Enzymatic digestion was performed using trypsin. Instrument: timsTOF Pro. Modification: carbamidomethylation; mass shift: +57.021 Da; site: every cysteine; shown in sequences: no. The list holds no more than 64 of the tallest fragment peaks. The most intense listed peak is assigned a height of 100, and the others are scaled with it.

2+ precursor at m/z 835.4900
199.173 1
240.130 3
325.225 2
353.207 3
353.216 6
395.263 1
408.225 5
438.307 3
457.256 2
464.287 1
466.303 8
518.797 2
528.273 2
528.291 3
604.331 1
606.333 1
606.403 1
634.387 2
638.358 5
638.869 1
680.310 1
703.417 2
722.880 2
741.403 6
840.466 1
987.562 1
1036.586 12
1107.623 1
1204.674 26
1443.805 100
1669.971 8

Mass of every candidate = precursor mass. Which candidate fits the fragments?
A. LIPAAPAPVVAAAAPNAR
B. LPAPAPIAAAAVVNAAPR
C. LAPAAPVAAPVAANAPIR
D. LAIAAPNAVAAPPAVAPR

Answer: A
b and y ions matched in the spectrum: 13 for A, 1 for B, 1 for C and 0 for D.

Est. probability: 99%
Assignments:
m/z 457.256: y4+
m/z 528.291: y5+
m/z 741.403: y8+
m/z 840.466: y9+
m/z 1036.586: y11+
m/z 518.797: y11++
m/z 1107.623: y12+
m/z 1204.674: y13+
m/z 638.358: y14++
m/z 1443.805: y16+
m/z 395.263: b4+
m/z 466.303: b5+
m/z 634.387: b7+
m/z 438.307: a5+
m/z 1669.971: prec+
m/z 353.216: int. IPAA
m/z 408.225: int. PAAPA
m/z 464.287: int. PAPVV